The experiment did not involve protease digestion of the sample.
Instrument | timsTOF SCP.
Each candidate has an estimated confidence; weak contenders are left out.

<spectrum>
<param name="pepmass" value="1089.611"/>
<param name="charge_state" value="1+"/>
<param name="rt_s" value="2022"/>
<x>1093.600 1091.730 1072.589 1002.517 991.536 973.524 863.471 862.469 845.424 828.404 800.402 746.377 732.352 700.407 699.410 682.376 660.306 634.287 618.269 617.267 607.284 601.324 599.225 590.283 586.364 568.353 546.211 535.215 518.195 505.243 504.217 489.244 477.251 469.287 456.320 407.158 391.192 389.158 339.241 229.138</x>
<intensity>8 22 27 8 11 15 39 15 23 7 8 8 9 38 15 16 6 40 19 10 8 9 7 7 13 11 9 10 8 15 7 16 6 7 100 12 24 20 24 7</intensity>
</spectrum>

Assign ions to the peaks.
mz,ion
456.320,y4
699.410,y6
862.469,y7
505.243,b4
634.287,b5
682.376,y6-NH3
617.267,b5-NH3
477.251,a4
339.241,internal PLK
407.158,internal YNE
504.217,internal YNEP
535.215,internal QYNE

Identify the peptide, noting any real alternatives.
VQYNEPLKV
How sure: 99%
Other candidates: -

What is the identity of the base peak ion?
The peak at m/z 456.320 is y4: the last 4 residues (PLKV), charge 1+.

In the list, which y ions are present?
y4, y6 and y7.

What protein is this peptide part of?
Protein RRP5 homolog (PDCD11, Q14690), residues 1685 to 1693.